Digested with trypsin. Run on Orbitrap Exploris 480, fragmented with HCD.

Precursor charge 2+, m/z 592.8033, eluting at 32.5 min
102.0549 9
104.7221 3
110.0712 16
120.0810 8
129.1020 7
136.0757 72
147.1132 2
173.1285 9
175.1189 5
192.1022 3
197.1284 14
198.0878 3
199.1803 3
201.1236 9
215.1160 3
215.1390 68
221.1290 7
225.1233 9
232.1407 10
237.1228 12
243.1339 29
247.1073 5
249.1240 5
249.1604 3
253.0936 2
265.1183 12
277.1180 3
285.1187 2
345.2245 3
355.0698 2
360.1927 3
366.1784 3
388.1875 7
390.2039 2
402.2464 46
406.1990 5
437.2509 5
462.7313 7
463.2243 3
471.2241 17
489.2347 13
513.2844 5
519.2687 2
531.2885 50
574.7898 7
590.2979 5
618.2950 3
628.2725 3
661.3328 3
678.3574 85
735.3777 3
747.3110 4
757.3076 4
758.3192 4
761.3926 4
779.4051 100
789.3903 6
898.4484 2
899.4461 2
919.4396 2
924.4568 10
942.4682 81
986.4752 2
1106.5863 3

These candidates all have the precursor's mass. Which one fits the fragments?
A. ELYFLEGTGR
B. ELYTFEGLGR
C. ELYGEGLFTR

Answer: B (ELYTFEGLGR). Matched b and y ions stand at 7 for A, 11 for B and 7 for C.

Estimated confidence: very high
Fragment assignments:
y7	779.4051
y6	678.3574
y8	942.4682
imm(Y)	136.0757
a2	215.1390
y5	531.2885
y4	402.2464
b2	243.1339
b4-H2O	489.2347
internal YT-CO	237.1228
internal YT	265.1183
y2	232.1407
y8-H2O	924.4568
b2-H2O	225.1233
a1	102.0549
imm(F)	120.0810
internal TF-CO	221.1290
y8-H2O²⁺	462.7313
b3-H2O	388.1875
y1	175.1189
internal YT-H2O	247.1073
internal TF	249.1240
b3	406.1990
y7-H2O	761.3926
y3	345.2245
y8-NH3²⁺	463.2243
internal FE	277.1180
y6-NH3	661.3328
y2-NH3	215.1160
y7²⁺	390.2039